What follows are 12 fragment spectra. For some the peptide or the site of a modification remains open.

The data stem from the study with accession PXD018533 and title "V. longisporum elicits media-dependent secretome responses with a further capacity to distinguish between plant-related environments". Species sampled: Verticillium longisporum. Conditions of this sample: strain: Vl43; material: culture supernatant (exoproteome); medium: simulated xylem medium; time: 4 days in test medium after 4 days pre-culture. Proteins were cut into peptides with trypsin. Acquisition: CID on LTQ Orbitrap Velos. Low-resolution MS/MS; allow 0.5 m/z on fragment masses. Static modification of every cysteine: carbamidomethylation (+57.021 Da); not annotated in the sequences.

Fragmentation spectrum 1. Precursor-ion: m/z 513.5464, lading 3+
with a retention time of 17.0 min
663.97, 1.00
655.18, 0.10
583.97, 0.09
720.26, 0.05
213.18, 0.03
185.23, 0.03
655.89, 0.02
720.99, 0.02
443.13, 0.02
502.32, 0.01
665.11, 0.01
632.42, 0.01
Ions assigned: y9 2+ at 583.97 | y10 2+ at 663.97 | y11 2+ at 720.26 | b2 at 213.18 | a2 at 185.23 | y10-NH3 2+ or y10-H2O 2+ at 655.18
Proposed sequence: VICYGDHCEEEK
Conf.: fairly confident
Neutral mass: 1537.617 Da

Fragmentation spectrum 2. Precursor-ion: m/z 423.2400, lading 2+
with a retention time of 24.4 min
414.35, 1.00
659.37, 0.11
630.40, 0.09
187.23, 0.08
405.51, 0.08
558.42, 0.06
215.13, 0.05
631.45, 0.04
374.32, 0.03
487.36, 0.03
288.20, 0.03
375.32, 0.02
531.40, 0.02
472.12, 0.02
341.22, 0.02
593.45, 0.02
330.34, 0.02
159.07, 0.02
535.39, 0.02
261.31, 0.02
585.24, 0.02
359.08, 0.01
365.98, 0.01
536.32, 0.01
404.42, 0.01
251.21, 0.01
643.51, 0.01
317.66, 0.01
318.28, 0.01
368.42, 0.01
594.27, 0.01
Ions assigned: y3 at 374.32 | y4 at 487.36 | y5 at 558.42 | y6 at 659.37 | b2 at 187.23 | b3 at 288.20 | b5 at 472.12 | b4-H2O at 341.22 | precursor-H2O 2+ at 414.35
Proposed sequence: DATALINK
Conf.: confident
Neutral mass: 844.465 Da

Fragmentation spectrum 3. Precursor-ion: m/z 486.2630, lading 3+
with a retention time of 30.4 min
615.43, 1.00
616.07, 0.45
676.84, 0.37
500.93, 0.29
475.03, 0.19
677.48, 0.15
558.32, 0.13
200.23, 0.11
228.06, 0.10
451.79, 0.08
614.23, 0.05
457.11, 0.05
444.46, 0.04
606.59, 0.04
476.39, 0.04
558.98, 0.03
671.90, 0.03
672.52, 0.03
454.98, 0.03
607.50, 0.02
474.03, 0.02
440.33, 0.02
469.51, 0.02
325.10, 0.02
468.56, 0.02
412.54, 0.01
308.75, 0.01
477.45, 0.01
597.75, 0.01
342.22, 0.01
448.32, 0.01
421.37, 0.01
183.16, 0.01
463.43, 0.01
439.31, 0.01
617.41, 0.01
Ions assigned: y6 at 616.07 | y9 2+ at 500.93 | y10 2+ at 558.32 | y11 2+ at 615.43 | y12 2+ at 671.90 | b2 at 228.06 | b4 at 457.11 | a2 at 200.23
Proposed sequence: NLNDIRDPGTLTK
Conf.: confident
Neutral mass: 1455.767 Da

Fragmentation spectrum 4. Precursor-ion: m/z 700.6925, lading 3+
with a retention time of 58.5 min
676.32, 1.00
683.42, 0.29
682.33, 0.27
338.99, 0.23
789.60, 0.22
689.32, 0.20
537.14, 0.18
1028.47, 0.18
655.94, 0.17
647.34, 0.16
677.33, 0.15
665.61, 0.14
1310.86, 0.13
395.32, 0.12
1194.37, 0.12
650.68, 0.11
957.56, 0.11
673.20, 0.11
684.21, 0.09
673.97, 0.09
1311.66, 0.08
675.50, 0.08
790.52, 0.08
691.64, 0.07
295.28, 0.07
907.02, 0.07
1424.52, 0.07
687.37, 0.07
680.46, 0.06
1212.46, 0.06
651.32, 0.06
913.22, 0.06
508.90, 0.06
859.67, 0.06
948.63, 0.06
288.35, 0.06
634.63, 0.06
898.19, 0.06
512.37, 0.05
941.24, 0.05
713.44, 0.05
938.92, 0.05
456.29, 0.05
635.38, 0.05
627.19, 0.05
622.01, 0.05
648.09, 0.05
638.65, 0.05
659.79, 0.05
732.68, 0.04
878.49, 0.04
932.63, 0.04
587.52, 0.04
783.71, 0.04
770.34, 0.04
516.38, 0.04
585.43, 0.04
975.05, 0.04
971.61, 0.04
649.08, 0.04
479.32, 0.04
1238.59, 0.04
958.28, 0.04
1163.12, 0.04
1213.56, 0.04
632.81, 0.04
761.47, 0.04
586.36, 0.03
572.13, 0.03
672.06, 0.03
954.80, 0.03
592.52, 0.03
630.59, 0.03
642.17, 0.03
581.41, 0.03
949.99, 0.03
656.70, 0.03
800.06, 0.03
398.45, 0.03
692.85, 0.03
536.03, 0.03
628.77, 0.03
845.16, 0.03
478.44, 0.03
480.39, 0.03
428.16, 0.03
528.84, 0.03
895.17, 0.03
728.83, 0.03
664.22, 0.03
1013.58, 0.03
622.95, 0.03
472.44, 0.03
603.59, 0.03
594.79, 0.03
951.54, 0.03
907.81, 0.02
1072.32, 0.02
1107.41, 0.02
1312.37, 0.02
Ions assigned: y2 at 288.35 | y6 at 676.32 | y6 2+ at 338.99 | y7 at 789.60 | y7 2+ at 395.32 | y10 2+ at 537.14 | y12 2+ at 650.68 | y17 2+ at 957.56 | b9 at 1028.47 | b11 at 1212.46 | b12-H2O 2+ at 647.34 | y6 isotope at 677.33 | y7 isotope at 790.52 | b11 isotope at 1213.56
Proposed sequence: SVFSDTYLDPSVLPAGYIR
Conf.: confident
Neutral mass: 2099.056 Da

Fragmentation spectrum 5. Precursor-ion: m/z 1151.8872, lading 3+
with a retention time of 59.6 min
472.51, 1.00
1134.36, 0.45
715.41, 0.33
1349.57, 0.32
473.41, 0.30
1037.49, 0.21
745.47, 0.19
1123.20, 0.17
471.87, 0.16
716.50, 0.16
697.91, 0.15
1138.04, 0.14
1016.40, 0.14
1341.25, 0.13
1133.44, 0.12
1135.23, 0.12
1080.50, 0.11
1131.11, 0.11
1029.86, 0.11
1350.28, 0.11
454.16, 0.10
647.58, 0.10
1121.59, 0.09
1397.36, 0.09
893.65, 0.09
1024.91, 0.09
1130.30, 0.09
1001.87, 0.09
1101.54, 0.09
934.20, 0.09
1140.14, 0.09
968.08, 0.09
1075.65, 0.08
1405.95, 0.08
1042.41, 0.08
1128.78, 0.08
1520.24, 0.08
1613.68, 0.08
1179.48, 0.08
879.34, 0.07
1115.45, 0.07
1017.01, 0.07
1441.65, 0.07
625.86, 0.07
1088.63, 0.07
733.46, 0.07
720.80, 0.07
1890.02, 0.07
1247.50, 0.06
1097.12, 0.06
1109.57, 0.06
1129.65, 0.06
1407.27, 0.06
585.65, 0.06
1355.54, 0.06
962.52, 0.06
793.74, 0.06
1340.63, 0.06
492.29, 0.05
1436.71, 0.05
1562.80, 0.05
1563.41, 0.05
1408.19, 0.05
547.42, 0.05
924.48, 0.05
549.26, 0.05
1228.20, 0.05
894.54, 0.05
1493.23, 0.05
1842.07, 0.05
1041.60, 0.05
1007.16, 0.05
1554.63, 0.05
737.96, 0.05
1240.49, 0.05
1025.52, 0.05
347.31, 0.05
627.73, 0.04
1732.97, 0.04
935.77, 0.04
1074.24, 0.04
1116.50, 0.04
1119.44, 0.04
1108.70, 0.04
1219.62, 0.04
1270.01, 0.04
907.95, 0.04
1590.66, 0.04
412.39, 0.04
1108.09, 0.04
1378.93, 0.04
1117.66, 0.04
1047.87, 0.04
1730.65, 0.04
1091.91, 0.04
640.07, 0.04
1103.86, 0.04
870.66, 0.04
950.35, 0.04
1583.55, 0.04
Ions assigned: y3 at 347.31 | y7 at 745.47 | y10 at 1075.65 | y18 2+ at 968.08 | y19 2+ at 1024.91 | y21 2+ at 1138.04 | y25 2+ at 1349.57 | b10 at 1080.50 | b11 at 1179.48 | y26-H2O 2+ at 1397.36 | y19-NH3 2+ or y19-H2O 2+ at 1016.40 | b13 or y26 2+ at 1405.95
Proposed sequence: ESLPDTLPNLVLINAGTNDCIQNSEPETAGDR
Conf.: fairly confident
Neutral mass: 3452.640 Da

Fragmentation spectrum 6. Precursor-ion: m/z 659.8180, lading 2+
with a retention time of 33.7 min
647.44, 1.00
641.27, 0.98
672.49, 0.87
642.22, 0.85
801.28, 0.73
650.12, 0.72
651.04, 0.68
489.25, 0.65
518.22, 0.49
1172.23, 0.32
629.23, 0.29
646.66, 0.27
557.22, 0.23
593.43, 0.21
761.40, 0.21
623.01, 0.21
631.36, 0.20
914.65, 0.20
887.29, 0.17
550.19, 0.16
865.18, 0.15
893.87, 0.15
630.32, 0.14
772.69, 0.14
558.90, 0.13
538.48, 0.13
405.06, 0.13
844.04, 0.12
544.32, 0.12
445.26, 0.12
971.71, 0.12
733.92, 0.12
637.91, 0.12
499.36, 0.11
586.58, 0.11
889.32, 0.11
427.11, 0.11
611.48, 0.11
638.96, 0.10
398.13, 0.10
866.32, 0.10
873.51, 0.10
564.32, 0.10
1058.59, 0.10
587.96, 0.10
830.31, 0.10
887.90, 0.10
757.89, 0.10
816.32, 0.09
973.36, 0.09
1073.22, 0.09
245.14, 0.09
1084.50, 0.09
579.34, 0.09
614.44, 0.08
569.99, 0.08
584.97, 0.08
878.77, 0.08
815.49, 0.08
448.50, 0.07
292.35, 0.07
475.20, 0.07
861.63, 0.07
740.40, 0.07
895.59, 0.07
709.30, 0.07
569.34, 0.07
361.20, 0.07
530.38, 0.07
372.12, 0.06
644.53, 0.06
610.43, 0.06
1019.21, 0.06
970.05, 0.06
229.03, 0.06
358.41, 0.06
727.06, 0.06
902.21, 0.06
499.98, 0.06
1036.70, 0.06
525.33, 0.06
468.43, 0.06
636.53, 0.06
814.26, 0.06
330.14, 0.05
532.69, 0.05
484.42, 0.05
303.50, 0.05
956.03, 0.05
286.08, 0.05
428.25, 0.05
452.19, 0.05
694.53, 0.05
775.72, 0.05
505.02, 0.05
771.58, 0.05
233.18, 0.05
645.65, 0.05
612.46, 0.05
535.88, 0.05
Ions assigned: nothing assigned
Proposed sequence: unidentified
Neutral mass: 1317.621 Da

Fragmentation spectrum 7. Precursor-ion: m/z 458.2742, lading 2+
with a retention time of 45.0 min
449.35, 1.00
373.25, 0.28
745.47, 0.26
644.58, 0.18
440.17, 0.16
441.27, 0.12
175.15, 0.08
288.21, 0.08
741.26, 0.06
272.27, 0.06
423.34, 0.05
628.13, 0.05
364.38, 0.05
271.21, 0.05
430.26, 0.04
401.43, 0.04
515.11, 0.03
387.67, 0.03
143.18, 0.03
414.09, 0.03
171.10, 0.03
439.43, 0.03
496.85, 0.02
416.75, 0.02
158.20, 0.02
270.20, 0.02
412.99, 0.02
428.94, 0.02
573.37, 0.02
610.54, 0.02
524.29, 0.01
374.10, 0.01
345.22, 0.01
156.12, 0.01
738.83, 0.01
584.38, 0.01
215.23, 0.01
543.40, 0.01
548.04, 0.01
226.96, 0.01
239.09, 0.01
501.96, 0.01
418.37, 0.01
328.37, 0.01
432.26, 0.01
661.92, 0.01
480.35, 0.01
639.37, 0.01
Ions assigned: y1 at 175.15 | y2 at 288.21 | y3 at 401.43 | y5 at 644.58 | y6 at 745.47 | y6 2+ at 373.25 | b2 at 171.10 | b3 at 272.27 | b5 at 515.11 | b7 at 741.26 | y1-NH3 at 158.20 | y2-NH3 at 271.21 | b4-H2O at 440.17 | a2 at 143.18 | precursor-H2O 2+ at 449.35
Proposed sequence: GITWGLIR
Conf.: leaning
Neutral mass: 914.534 Da

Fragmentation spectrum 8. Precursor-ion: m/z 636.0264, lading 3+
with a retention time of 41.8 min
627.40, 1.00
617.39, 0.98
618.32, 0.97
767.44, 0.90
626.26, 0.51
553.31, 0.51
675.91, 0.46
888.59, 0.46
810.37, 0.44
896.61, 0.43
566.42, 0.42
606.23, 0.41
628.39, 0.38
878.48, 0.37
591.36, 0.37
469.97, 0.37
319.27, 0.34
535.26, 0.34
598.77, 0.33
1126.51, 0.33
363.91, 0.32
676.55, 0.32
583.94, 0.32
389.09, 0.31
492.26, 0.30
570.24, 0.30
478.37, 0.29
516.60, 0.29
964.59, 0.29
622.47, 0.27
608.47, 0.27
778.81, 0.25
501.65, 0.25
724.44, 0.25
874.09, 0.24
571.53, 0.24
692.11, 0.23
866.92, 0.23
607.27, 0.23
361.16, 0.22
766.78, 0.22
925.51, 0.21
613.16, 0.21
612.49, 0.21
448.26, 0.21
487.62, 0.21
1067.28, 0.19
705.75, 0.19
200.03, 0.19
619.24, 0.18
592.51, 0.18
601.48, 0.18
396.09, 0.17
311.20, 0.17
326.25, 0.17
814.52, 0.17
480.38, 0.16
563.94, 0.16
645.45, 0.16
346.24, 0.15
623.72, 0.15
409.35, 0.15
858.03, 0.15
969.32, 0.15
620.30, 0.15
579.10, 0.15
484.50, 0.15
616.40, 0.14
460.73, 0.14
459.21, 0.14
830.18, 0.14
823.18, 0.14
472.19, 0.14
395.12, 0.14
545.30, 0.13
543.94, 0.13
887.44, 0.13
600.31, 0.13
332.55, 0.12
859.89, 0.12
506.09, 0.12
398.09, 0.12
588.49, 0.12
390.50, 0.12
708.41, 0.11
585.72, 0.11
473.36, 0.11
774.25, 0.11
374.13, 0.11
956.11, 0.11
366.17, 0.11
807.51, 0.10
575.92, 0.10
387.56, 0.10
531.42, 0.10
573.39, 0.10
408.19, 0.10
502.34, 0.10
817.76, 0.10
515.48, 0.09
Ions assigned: nothing assigned
Proposed sequence: not identified
Neutral mass: 1905.057 Da

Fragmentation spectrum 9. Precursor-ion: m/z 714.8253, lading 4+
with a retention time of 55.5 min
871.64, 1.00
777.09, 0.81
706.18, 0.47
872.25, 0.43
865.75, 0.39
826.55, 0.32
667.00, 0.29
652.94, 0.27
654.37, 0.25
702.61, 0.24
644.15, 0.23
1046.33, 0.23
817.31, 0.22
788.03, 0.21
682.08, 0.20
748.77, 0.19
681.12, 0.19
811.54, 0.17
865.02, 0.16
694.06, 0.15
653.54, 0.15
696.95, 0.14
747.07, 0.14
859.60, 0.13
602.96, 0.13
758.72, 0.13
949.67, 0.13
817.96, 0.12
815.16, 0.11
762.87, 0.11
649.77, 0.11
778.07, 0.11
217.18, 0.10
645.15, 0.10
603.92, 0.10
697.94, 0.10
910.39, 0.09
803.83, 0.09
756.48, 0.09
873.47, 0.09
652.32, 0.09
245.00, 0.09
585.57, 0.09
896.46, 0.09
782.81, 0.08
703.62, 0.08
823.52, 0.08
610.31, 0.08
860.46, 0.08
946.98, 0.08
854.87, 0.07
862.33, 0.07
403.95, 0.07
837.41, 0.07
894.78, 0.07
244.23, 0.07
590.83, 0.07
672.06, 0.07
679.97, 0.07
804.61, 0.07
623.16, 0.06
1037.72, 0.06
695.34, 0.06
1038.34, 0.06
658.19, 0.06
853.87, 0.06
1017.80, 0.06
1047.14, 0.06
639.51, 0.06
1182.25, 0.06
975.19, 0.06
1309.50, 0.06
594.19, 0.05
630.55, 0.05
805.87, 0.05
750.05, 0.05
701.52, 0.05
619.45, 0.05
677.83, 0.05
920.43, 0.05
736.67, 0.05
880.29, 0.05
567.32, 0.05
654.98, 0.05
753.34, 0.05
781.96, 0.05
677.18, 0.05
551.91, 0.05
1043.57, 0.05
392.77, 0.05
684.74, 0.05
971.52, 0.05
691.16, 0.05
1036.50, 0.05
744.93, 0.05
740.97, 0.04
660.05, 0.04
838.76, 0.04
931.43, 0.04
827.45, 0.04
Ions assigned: nothing assigned
Proposed sequence: unidentified
Neutral mass: 2855.272 Da

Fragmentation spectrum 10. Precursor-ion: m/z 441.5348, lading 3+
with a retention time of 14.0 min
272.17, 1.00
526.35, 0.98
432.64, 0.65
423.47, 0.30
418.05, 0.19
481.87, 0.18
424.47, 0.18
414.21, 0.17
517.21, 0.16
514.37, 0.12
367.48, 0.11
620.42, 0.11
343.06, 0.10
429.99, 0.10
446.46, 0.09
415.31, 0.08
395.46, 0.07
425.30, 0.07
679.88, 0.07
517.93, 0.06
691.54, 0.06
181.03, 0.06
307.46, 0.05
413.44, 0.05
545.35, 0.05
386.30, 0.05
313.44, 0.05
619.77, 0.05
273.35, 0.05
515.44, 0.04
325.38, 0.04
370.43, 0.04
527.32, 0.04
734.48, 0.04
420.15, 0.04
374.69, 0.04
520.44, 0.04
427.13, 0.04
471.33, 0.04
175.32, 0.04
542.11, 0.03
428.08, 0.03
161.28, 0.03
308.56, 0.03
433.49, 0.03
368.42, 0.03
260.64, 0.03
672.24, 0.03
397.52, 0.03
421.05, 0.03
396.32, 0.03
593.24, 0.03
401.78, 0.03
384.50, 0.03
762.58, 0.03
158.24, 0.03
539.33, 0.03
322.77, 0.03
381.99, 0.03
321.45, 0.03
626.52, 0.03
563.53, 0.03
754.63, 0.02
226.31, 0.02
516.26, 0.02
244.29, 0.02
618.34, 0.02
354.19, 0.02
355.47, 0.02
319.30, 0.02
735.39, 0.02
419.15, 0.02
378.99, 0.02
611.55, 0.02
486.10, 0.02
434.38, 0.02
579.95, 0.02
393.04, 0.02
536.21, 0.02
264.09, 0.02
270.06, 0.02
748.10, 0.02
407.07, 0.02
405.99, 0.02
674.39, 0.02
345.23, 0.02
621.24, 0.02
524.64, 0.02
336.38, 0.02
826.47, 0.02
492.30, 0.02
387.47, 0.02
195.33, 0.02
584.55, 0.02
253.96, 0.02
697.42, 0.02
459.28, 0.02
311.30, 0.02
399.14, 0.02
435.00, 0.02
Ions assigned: y2 at 272.17 | y8 2+ at 418.05 | y9 2+ at 446.46 | y10 2+ at 481.87 | b11 2+ at 526.35 | b3-H2O at 343.06 | b4-H2O at 414.21 | y11 2+ or b11-H2O 2+ at 517.21
Proposed sequence: ECAAGAHPAADPR
Conf.: confident
Neutral mass: 1321.583 Da

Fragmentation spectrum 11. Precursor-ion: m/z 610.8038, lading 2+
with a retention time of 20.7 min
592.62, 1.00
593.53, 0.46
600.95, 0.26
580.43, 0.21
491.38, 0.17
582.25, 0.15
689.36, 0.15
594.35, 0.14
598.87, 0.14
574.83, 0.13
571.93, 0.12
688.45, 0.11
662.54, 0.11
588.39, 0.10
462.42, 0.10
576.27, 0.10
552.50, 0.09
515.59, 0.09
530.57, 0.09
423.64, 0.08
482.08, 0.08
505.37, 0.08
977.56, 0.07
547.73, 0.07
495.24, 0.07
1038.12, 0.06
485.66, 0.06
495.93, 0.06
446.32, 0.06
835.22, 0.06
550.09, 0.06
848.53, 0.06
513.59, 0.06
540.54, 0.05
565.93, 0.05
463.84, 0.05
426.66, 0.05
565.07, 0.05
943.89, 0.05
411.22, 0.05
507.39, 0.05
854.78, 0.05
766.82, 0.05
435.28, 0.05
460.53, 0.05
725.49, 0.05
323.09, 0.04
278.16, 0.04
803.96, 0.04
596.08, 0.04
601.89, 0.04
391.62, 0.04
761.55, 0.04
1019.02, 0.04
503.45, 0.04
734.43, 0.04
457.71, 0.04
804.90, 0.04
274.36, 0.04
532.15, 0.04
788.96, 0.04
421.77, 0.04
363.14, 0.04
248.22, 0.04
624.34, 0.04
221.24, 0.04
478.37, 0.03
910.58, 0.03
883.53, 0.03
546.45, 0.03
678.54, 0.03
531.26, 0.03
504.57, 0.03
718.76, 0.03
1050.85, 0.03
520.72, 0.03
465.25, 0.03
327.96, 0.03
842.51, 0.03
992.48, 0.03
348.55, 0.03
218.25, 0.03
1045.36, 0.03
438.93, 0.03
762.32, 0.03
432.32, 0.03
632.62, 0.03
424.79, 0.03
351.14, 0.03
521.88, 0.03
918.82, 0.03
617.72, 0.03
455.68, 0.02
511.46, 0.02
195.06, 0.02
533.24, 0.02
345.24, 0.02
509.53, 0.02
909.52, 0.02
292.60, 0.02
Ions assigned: nothing assigned
Proposed sequence: unidentified
Neutral mass: 1219.593 Da

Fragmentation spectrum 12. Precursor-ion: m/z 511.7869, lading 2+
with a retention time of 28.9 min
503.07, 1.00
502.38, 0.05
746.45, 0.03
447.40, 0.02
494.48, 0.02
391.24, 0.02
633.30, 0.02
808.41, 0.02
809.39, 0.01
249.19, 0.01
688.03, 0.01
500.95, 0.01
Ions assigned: y3 at 391.24 | y6 at 746.45 | y7 2+ at 447.40 | y4-NH3 at 502.38 | precursor-H2O 2+ at 503.07
Proposed sequence: EFLNKPFK
Conf.: fairly confident
Neutral mass: 1021.559 Da